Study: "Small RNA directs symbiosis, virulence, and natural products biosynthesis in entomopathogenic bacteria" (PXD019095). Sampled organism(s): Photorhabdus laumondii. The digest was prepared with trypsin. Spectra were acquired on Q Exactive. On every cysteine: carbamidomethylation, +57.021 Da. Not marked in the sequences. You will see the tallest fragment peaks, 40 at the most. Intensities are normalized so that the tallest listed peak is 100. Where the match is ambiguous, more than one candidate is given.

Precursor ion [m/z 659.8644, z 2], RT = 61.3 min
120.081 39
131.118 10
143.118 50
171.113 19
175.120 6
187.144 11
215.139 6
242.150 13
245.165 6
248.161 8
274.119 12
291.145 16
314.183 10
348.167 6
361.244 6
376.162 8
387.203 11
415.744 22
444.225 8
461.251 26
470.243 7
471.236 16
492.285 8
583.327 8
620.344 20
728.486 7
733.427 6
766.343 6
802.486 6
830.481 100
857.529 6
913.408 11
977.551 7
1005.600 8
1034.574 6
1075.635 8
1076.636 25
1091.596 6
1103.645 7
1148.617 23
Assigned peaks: imm(F) (120.081), a2+ (143.118), b2+ (171.113), LT-CO internal (187.144), LT internal (215.139), IGA internal (242.150), y2+ (248.161), y3+ (361.244), y8++ (415.744), PIGAM internal (470.243), b6-H2O+ (471.236), y4+ (492.285), PIGAML internal (583.327), y6+ (620.344), y7+ (733.427), y8+ (830.481), y9+ (977.551), y10+ (1034.574), y11+ (1091.596), y12+ (1148.617)
Putative peptide: GLGGGFPIGAMLTK
Match confidence: 99%
Not ruled out: -
Chemical formula: C60H99N15O16S; Mass error: +2.1 ppm; Backbone bonds with an ion: 10 of 13; From protein: Succinylornithine transaminase (astC, Q7N2G7); Residues: 253-266; Measured neutral mass: 1317.714 Da; Stretches of unproven order: G1-L2, G9-A10, T13-K14